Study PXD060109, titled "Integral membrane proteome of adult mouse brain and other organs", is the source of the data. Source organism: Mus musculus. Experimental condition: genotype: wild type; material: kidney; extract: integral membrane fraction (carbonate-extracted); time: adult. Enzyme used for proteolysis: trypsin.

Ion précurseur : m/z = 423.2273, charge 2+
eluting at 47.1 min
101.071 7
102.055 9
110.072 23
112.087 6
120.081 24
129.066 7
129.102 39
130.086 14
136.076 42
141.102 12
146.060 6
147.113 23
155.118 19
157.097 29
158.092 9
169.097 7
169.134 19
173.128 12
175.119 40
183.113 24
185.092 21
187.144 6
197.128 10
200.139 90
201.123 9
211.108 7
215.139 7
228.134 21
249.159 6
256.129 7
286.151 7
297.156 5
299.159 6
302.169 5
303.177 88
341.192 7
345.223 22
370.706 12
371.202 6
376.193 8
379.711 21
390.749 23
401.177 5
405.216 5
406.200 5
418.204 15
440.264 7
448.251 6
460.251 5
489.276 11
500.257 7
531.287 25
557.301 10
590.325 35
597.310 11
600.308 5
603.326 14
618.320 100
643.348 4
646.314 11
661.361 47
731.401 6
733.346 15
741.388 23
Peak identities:
  175.119 y1 +R
  303.177 y2 +Q
  418.204 y3 +D
  531.287 y4 +L
  618.320 y5 +S
  731.401 y6 +L
  228.134 b2 +NL
  158.092 y1-NH3
  286.151 y2-NH3
  401.177 y3-NH3
  600.308 y5-H2O
  211.108 b2-NH3
  297.156 b3-H2O
  200.139 a2
  101.071 immonium Q
  112.087 immonium R-NH3
Proposed peptides:
* NLSLDQR | high, 99%
Modified residues: none
Formula: C34H60N12O13
Calculated monoisotopic mass: 844.4403 Da
Precursor error: -0.3 ppm
Share of listed intensity explained: 38%
Backbone bonds with an ion: 6 of 6
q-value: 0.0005
Order not shown by the fragments: none